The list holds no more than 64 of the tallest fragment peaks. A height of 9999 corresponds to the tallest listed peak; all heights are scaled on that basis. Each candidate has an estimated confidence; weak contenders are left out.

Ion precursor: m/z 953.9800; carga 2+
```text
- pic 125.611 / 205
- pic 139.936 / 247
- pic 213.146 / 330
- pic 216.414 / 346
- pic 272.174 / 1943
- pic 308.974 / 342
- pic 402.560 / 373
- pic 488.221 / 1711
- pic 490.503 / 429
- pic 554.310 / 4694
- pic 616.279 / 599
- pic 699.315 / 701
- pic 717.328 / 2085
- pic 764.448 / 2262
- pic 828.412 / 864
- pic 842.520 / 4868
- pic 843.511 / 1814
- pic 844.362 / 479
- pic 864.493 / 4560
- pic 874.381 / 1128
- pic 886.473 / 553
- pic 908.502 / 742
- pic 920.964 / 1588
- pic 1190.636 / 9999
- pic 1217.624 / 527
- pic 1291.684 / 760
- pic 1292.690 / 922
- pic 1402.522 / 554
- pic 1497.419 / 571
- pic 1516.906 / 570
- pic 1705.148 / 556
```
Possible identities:
1. [Acetyl]-LSNMQTPGQGSPLPGQPR (prob. 90%)
PTMs: acetylation on the N-terminus
Monoisotopic mass: 1905.9367 Da
Mass error: +4.6 ppm
Protein: CHD1 helical C-terminal domain containing protein 1 (CHCT1, Q86WR6)
Species: Homo sapiens
Peaks accounted for: 272.174 y2, 554.310 y5, 764.448 y7, 908.502 y9, 1190.636 y12, 1291.684 y13, 488.221 b4, 616.279 b5, 717.328 b6, 699.315 b6-H2O, 1292.690 y13 M+1

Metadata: The biological material was derived from Homo sapiens. Protease used: trypsin. The peptide ions were fragmented by HCD.